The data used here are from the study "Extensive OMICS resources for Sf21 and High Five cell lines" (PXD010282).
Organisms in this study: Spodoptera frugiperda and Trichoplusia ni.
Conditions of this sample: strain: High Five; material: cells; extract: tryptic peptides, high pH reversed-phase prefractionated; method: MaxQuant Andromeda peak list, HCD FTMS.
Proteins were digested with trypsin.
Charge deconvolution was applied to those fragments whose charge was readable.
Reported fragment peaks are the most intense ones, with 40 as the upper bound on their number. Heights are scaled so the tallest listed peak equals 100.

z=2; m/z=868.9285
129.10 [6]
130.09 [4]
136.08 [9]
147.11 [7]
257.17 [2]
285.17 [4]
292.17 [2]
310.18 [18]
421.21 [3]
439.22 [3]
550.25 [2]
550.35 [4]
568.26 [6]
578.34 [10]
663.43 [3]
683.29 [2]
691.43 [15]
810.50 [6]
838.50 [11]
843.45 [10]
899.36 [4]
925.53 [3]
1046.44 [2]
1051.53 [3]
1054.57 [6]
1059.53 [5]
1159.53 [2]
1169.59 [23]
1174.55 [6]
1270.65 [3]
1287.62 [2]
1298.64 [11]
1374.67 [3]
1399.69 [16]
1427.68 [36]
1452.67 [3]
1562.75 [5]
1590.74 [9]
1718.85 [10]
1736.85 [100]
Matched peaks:
| m/z | ion |
|---|---|
| 1736.85 | parent+ |
| 1427.68 | b13+ |
| 1169.59 | b11+ |
| 310.18 | y2+ |
| 1399.69 | a13+ |
| 691.43 | b7+ |
| 1298.64 | b12+ |
| 838.50 | b8+ |
| 578.34 | b6+ |
| 136.08 | imm(Y) |
| 1590.74 | b14+ |
| 147.11 | y1+ |
| 129.10 | y1-H2O+ |
| 1054.57 | b10+ |
| 568.26 | y4+ |
| 810.50 | a8+ |
| 1562.75 | y14-H2O+ |
| 550.35 | a6+ |
| 130.09 | y1-NH3+ |
| 899.36 | y7+ |
| 285.17 | b3+ |
| 663.43 | a7+ |
| 421.21 | y3-H2O+ |
| 439.22 | y3+ |
| 1270.65 | a12+ |
| 925.53 | b9+ |
| 1452.67 | y12+ |
| 683.29 | y5+ |
| 1159.53 | y9+ |
| 292.17 | y2-H2O+ |
| 550.25 | y4-H2O+ |
| 257.17 | a3+ |
| 1046.44 | y8+ |
Call: RGAPPVLFSEDEEYK
Reliability: 99%
Modifications: none
Theoretical neutral mass: 1735.8417 Da
Precursor mass error: +0.4 ppm
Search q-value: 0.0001